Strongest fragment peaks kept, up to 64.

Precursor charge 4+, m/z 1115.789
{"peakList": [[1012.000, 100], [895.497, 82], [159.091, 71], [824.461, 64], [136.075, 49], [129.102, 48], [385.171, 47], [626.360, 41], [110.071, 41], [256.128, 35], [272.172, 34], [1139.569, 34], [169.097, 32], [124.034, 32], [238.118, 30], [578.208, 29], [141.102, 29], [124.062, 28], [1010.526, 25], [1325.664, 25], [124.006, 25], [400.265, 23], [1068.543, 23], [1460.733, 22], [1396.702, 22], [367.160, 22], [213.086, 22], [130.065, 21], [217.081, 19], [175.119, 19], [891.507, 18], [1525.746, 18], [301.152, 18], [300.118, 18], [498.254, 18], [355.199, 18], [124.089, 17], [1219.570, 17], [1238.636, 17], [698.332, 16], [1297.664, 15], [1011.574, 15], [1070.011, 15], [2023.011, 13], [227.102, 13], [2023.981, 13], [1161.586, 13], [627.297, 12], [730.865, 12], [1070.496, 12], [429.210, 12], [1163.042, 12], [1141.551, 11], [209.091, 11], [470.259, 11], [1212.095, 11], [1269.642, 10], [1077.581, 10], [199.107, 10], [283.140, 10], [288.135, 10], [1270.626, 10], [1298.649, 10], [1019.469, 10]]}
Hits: {"DK(+57.02)QVLLHWGYYPDSYDTWIPASEIEASVEDAPTPEKPR": "possible, 55%", "D(+57.02)KQVLLHWGYYPDSYDTWIPASEIEASVEDAPTPEKPR": "unlikely, 10%", "(+57.02)-DKQVLLHWGYYPDSYDTWIPASEIEASVEDAPTPEKPR": "unlikely, 10%"}
The doubt is over which residue is modified.
Observed mass: 4459.127 Da
Peak assignments for the leading candidate:
110.071 → H immonium
136.075 → Y immonium
141.102 → PA-CO internal
159.091 → W immonium
169.097 → PA internal
175.119 → y1
199.107 → PT internal
209.091 → PE-H2O internal
213.086 → PD internal
217.081 → DT internal
227.102 → PE internal
256.128 → b4-NH3++
272.172 → y2
283.140 → b2-H2O
288.135 → TW internal
300.118 → PDS internal
301.152 → b2
355.199 → y6-H2O++
385.171 → PASE internal
400.265 → y3
429.210 → b3
498.254 → PASEI internal
578.208 → PDSYD internal
626.360 → y5
627.297 → PASEIE internal
730.865 → b11++
824.461 → y7
891.507 → b7
895.497 → y8
1010.526 → y9
1012.000 → y19++
1019.469 → b16++
1068.543 → y20++
1077.581 → b8
1139.569 → y10
1161.586 → y21++
1163.042 → b18++
1212.095 → y22++
1219.570 → b19++
1238.636 → y11
1297.664 → b10
1325.664 → y12
1396.702 → y13
1460.733 → b11
1525.746 → y14
2023.011 → y19

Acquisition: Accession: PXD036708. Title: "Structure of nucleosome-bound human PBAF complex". The sample derives from Homo sapiens. For digestion, trypsin was used. The spectra come from Q Exactive, and fragmentation was by HCD.